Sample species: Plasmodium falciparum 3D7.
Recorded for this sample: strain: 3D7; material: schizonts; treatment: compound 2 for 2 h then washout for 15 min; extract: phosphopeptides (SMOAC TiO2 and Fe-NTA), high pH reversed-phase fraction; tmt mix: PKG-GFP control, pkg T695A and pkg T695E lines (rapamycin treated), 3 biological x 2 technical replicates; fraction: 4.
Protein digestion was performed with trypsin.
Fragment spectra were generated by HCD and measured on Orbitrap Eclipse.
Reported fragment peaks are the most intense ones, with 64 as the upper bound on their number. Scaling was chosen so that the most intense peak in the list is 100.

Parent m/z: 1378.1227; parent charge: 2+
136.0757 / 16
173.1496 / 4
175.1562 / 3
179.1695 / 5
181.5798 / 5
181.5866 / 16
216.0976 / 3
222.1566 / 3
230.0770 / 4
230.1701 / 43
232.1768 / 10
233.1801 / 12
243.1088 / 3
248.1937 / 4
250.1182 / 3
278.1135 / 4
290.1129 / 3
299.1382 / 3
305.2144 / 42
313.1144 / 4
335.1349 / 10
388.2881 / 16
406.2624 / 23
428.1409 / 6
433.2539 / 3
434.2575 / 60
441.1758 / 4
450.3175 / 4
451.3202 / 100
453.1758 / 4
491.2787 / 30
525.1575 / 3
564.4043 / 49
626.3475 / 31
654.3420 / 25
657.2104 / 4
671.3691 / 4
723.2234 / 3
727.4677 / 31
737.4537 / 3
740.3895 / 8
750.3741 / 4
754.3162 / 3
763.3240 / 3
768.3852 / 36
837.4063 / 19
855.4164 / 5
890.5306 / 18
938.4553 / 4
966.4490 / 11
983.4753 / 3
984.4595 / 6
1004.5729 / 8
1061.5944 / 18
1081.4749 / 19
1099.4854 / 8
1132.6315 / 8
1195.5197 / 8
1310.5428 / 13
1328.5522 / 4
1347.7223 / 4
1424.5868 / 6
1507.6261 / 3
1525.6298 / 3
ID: [TMTpro]-EGYNS[Phospho]EDNDNTAGNYYLK[TMTpro] (70%); alternatively [TMTpro]-EGYNSEDNDNT[Phospho]AGNYYLK[TMTpro] (25%)
These differ only in where the modification sits.
Identified fragments for the leading candidate:
136.08: imm(Y)
216.10: internal NT
230.08: internal DN
243.11: internal AGN
250.12: internal YN-CO
278.11: internal YN
305.21: intact tag
335.13: internal GYN
406.26: a(1)
434.26: b(1)
441.18: internal NYY
451.32: y(1)
491.28: b(2)
564.40: y(2)
626.35: a(3)
654.34: b(3)
727.47: y(3)
740.39: a(4)
750.37: b(4)-H2O
768.39: b(4)
837.41: b(5)-H3PO4
890.53: y(4)
966.45: b(6)-H3PO4
1004.57: y(5)
1061.59: y(6)
1081.47: b(7)-H3PO4
1132.63: y(7)
1195.52: b(8)-H3PO4
1310.54: b(9)-H3PO4
1347.72: y(9)
1424.59: b(10)-H3PO4
1525.63: b(11)-H3PO4